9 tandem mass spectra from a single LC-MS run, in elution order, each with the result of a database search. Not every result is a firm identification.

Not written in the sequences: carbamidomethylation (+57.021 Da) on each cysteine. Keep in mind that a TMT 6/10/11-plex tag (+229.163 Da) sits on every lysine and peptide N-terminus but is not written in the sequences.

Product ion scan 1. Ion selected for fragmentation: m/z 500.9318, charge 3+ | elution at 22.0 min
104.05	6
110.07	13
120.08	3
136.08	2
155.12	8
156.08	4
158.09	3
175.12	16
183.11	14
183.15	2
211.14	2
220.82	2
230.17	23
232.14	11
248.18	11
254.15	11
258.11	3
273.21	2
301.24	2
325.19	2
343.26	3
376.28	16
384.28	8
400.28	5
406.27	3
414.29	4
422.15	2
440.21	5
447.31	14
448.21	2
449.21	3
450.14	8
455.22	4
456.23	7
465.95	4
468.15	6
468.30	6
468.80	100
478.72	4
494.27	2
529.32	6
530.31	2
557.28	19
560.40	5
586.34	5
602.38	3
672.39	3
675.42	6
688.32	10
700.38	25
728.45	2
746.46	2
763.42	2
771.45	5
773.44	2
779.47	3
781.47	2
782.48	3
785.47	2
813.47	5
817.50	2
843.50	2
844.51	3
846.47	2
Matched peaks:
m/z 104.05: immonium M
m/z 110.07: immonium H
m/z 158.09: y1-NH3
m/z 175.12: y1
m/z 230.17: tag ion
m/z 343.26: b1
m/z 414.29: b2
m/z 456.23: y4
m/z 529.32: b3
m/z 557.28: y5
m/z 586.34: b4
m/z 672.39: a5
m/z 688.32: y6
m/z 700.38: b5
m/z 785.47: a6
m/z 813.47: b6
Putative peptide: LAN(deam)GNIMTGSHR
How sure: very strong
Chemical formula: C59[13C]4H106N19[15N]O20S

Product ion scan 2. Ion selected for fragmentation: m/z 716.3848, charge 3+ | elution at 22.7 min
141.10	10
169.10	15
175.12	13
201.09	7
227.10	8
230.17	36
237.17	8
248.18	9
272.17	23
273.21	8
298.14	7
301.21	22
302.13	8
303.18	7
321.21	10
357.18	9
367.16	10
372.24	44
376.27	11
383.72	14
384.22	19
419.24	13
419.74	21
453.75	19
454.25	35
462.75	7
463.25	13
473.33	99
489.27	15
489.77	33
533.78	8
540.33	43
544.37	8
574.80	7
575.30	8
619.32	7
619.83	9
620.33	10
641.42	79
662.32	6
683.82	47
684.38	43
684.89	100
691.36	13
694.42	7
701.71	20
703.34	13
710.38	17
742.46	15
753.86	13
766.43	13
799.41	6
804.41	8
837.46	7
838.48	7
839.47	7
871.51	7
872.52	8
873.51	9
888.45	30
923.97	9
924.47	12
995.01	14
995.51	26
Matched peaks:
m/z 230.17: tag ion
m/z 237.17: y2++
m/z 273.21: a1
m/z 298.14: int(APE)
m/z 301.21: b1
m/z 321.21: y4++
m/z 372.24: b2
m/z 376.27: y1
m/z 473.33: y2
m/z 540.33: b4
m/z 544.37: y3
m/z 641.42: y4
m/z 691.36: y12++
m/z 710.38: precursor-H2O+++
m/z 742.46: y5
m/z 766.43: b6
m/z 804.41: y14++
m/z 837.46: b7
m/z 888.45: y16++
m/z 923.97: y17++
m/z 924.47: y17++ M+1
Putative peptide: AAPAPEASASTAETPAPK and a sodium ion in place of a proton (+21.982 Da), position not fixed by the fragments
How sure: strong

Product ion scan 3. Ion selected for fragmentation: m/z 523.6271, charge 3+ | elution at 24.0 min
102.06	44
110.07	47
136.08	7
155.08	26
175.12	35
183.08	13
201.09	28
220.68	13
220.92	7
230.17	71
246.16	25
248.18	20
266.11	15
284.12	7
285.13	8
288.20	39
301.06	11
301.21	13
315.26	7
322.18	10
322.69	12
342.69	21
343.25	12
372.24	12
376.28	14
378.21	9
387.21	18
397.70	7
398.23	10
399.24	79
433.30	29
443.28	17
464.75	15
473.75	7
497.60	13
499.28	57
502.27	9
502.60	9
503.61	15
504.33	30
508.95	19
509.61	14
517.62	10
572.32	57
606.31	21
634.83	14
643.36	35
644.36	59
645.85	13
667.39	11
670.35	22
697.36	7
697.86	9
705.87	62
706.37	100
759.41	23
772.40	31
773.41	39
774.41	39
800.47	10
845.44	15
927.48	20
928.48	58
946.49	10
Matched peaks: none made
Putative peptide: unassigned

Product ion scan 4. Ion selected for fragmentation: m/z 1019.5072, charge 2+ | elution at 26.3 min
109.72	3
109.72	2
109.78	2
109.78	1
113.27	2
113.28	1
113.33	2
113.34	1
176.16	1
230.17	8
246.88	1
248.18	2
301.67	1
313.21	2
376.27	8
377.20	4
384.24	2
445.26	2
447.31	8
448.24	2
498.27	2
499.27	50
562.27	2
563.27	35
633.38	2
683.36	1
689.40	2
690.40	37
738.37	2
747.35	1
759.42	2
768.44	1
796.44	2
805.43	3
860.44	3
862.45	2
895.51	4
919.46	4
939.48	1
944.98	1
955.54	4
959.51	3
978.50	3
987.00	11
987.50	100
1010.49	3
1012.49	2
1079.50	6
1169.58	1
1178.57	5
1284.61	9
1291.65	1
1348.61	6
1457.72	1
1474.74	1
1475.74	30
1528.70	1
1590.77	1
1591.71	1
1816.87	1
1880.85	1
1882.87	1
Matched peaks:
m/z 230.17: tag ion
m/z 376.27: y1
m/z 377.20: b1
m/z 384.24: b2-CH4SO
m/z 447.31: y2
m/z 448.24: b2
m/z 499.27: b3-CH4SO
m/z 563.27: b3
m/z 633.38: y4
m/z 683.36: b5-CH4SO
m/z 690.40: y5
m/z 738.37: y13++
m/z 747.35: b5
m/z 796.44: b6-CH4SO
m/z 805.43: y6
m/z 860.44: b6
m/z 862.45: y7
m/z 895.51: b7-CH4SO
m/z 919.46: y8
m/z 959.51: b7
m/z 987.50: precursor-CH4SO++
m/z 1010.49: precursor-H2O++
m/z 1079.50: y9
m/z 1169.58: b10-CH4SO
m/z 1178.57: y10
m/z 1284.61: b11-CH4SO
m/z 1291.65: y11
m/z 1348.61: b11
m/z 1457.72: y13-H2O
m/z 1475.74: y13
m/z 1590.77: y14
Putative peptide: M(ox)ADPSIVCGGN(deam)GGEAK
How sure: very strong
Chemical formula: C78[13C]8H142N20[15N]2O30S2

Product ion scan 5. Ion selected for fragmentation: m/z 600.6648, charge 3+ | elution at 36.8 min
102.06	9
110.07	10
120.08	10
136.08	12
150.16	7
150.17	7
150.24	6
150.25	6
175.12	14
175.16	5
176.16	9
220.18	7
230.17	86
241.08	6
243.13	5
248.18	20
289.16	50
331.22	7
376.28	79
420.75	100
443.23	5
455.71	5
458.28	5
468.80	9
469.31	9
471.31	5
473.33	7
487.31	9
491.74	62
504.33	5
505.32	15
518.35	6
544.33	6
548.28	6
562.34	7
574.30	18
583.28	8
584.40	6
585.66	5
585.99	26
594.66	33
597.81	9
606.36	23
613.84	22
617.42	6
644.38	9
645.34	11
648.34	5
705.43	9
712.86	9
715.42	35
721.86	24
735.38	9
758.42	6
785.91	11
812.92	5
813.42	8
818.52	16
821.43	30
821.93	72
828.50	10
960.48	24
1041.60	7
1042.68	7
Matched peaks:
m/z 102.06: immonium E
m/z 230.17: tag ion
m/z 331.22: b1
m/z 376.28: y1
m/z 487.31: y2-H2O
m/z 505.32: y2
m/z 574.30: b3
m/z 594.66: precursor-H2O+++
m/z 606.36: y3
m/z 613.84: y9++
m/z 645.34: b4
m/z 705.43: y4
m/z 735.38: y11++
m/z 758.42: b5
m/z 818.52: y5
Putative peptide: TNEAISDIVTEK + a sodium ion in place of a proton (+21.982 Da) (site open)
How sure: strong

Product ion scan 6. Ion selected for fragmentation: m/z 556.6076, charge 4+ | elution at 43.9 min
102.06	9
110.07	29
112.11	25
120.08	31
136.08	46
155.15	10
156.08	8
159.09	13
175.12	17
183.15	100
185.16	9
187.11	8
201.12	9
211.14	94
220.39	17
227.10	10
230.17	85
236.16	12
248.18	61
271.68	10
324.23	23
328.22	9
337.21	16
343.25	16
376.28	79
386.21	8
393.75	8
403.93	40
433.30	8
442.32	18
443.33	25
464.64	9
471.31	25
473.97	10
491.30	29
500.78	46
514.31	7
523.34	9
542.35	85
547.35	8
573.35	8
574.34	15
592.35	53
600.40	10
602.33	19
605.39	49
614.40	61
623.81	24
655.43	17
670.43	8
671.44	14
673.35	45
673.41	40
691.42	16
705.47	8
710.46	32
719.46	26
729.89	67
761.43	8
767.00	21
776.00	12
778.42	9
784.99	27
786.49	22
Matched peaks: none made
Putative peptide: unknown

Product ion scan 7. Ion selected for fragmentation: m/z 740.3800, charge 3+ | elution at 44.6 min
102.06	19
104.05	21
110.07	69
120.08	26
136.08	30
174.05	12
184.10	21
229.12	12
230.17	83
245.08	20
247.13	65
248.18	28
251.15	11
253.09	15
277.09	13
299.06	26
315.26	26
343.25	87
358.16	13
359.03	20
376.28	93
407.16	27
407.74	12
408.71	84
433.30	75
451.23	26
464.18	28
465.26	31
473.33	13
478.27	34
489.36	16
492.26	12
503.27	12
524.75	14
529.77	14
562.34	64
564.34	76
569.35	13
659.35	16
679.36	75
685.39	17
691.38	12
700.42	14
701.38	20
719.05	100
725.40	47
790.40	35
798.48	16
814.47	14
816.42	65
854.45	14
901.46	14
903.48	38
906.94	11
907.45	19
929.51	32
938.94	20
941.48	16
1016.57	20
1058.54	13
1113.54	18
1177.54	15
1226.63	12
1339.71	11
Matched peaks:
m/z 102.06: immonium E
m/z 104.05: immonium M
m/z 110.07: immonium H
m/z 230.17: tag ion
m/z 315.26: a1
m/z 343.25: b1
m/z 376.28: y1
m/z 408.71: y5++
m/z 465.26: y6++
m/z 564.34: y3
m/z 569.35: b3
m/z 679.36: y4
m/z 719.05: precursor-CH4SO+++
m/z 816.42: y5
m/z 901.46: b5
m/z 906.94: y13-CH4SO++
m/z 907.45: y13-CH4SO++ M+1
m/z 929.51: y6
m/z 938.94: y13++
m/z 1113.54: b7-CH4SO
m/z 1177.54: b7
m/z 1226.63: b8-CH4SO
m/z 1339.71: b9-CH4SO
Putative peptide: LPENW(diox)M(ox)EILHDGMK
How sure: strong
Chemical formula: C92[13C]8H157N21[15N]2O29S2

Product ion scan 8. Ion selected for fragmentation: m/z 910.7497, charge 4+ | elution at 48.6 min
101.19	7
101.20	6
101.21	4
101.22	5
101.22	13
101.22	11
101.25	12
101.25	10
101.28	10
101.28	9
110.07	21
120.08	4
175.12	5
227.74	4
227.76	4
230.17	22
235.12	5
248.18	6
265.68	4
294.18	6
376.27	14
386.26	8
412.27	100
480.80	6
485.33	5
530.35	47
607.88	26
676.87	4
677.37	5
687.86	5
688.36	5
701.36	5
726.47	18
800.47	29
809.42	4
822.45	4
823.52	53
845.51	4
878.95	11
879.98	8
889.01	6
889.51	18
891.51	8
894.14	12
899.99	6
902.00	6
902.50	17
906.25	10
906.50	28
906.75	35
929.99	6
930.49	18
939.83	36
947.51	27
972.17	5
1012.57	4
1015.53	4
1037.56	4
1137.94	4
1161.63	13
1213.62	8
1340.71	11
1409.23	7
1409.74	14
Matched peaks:
m/z 110.07: immonium H
m/z 120.08: immonium F
m/z 230.17: tag ion
m/z 235.12: int(HP)
m/z 265.68: y3++
m/z 294.18: int(PPV)
m/z 376.27: y1
m/z 386.26: b2
m/z 412.27: y6++
m/z 480.80: y7++
m/z 485.33: b3
m/z 530.35: y3
m/z 607.88: b8++
m/z 676.87: y10++
m/z 677.37: y10++ M+1
m/z 726.47: y5
m/z 800.47: b6
m/z 809.42: y20+++
m/z 823.52: y6
m/z 891.51: b14++
m/z 906.25: precursor-H2O++++
m/z 906.50: precursor-NH3++++
m/z 906.75: precursor-NH3++++ M+1
m/z 929.99: y14++
m/z 939.83: b22+++
m/z 947.51: y22+++
m/z 972.17: b23+++
m/z 1012.57: b16++
m/z 1037.56: b25+++
m/z 1213.62: y20++
m/z 1340.71: b21++
m/z 1409.23: b22++
m/z 1409.74: b22++ M+1
Putative peptide: GVVLSDGKPVANADLEIEFMNHPPVPGK + a sodium ion in place of a proton (+21.982 Da) (site open)
How sure: weak

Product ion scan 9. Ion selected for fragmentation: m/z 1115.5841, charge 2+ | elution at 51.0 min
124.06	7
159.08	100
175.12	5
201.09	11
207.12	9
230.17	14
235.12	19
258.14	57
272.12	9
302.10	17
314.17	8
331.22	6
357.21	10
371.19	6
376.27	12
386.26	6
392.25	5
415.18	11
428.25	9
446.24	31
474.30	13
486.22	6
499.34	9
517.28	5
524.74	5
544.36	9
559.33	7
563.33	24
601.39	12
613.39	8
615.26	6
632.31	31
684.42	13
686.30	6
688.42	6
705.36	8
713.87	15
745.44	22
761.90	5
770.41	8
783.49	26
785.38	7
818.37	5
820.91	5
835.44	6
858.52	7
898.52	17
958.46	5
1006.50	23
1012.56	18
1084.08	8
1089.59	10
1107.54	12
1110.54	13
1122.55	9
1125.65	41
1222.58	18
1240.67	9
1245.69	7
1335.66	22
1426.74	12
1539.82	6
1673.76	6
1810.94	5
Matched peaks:
m/z 159.08: y2-CH4SO
m/z 230.17: tag ion
m/z 258.14: y3-CH4SO
m/z 357.21: y4-CH4SO
m/z 386.26: b2
m/z 428.25: y5-CH4SO
m/z 499.34: b3
m/z 613.39: b4
m/z 684.42: b5
m/z 783.49: b6
m/z 898.52: b7
m/z 1012.56: b8
m/z 1125.65: b9
Putative peptide: GVLNAVDNINGEIAEAVVGM(ox)
How sure: strong
Chemical formula: C92[13C]4H161N24[15N]O33S

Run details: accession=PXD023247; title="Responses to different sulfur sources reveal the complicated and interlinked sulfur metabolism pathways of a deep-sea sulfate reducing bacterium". Sample from Oceanidesulfovibrio marinus. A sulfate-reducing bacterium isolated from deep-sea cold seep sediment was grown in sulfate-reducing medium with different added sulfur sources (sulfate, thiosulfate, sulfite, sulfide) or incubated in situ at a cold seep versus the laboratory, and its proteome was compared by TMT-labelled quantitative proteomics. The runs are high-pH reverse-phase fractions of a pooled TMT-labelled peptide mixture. Sample details: run type: fraction series; strain: CS1; material: cells. Proteolytic enzyme: trypsin. Precursors were fragmented using HCD; instrument: Q Exactive Plus.